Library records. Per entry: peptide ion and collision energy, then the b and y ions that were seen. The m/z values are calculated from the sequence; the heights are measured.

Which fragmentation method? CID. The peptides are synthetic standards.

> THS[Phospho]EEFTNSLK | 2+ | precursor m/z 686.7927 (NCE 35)
239.114 619 b2
260.197 60 y2
332.602 40 b5^2
347.229 110 y3
355.198 20 y6^2
406.112 50 b3
419.719 20 y7^2
461.272 200 y4
484.240 40 y8^2
513.682 30 b8^2
535.155 50 b4
557.198 70 b9^2
562.320 320 y5
613.740 20 b10^2
636.269 619 y10^2
664.197 509 b5
709.388 519 y6
811.266 120 b6
838.430 310 y7
912.313 80 b7
967.473 529 y8
1026.356 90 b8
1113.388 50 b9
1134.471 999 y9
1226.473 80 b10

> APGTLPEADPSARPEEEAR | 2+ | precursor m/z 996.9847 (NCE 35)
375.199 10 y3
440.250 40 b5
504.241 20 y4
571.283 210 y10^2
666.346 30 b7
730.337 50 y6
777.363 30 y14^2
833.905 120 y15^2
852.410 450 b9
884.429 30 y16^2
912.940 390 y17^2
957.475 10 y8
1141.560 999 y10
1263.633 20 b13
1327.624 20 y12
1489.728 20 b15
1618.771 10 b16
1747.813 30 b17

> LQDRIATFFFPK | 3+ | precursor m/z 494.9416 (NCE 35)
242.150 200 b2
244.166 60 y2
257.143 10 b4^2
269.655 10 y4^2
313.685 50 b5^2
343.189 120 y5^2
349.203 150 b6^2
357.177 20 b3
391.234 200 y3
393.713 100 y6^2
399.727 110 b7^2
429.231 20 y7^2
473.261 70 b8^2
485.773 20 y8^2
513.278 40 b4
538.302 410 y4
546.795 40 b9^2
563.824 80 y9^2
620.330 20 b10^2
621.338 999 y10^2
626.362 80 b5
668.856 60 b11^2
685.371 929 y5
697.399 140 b6
786.419 350 y6
798.447 90 b7
857.456 60 y7
945.515 20 b8

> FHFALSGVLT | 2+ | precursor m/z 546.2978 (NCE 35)
233.150 140 y2
285.135 30 b2
389.239 20 y4
430.227 230 b8^2
432.203 20 b3
472.764 440 y9^2
476.271 70 y5
486.769 999 b9^2
503.240 80 b4
589.356 20 y6
616.324 110 b5
703.356 60 b6
760.378 70 b7
807.461 10 y8
859.446 669 b8
944.520 40 y9
972.530 190 b9

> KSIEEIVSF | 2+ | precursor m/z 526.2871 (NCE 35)
166.086 180 y1
253.118 599 y2
329.218 20 b3
352.187 130 y3
400.232 40 b7^2
443.748 110 b8^2
458.261 50 b4
465.271 70 y4
587.304 90 b5
594.313 40 y5
700.388 220 b6
723.356 20 y6
799.456 999 b7
886.488 400 b8

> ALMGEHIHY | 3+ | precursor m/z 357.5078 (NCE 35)
182.081 20 y1
185.128 80 b2
378.177 60 y6^2
443.697 999 y7^2
445.221 40 b8^2
500.239 50 y8^2

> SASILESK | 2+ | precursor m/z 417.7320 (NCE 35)
147.113 10 y1
159.076 300 b2
234.145 80 y2
246.108 60 b3
338.697 170 y6^2
359.193 60 b4
363.187 100 y3
374.216 10 y7^2
472.277 50 b5
476.271 280 y4
589.356 130 y5
601.319 60 b6
676.388 999 y6
688.351 20 b7

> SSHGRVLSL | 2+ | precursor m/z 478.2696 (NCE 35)
219.134 60 y2
294.197 40 y5^2
312.130 60 b3
312.664 40 b6^2
332.218 10 y3
369.152 240 b4
391.238 999 y7^2
412.722 280 b8^2
434.754 80 y8^2
525.253 10 b5
587.388 20 y5
624.321 30 b6
644.409 280 y6
737.405 90 b7
781.468 40 y7
824.437 30 b8

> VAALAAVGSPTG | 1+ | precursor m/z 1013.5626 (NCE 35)
426.271 60 b5
497.308 210 b6
517.262 80 y6
588.299 100 y7
596.377 390 b7
653.398 140 b8
659.336 40 y8
740.430 999 b9
772.420 30 y9
837.483 20 b10
843.457 60 y10
938.531 260 b11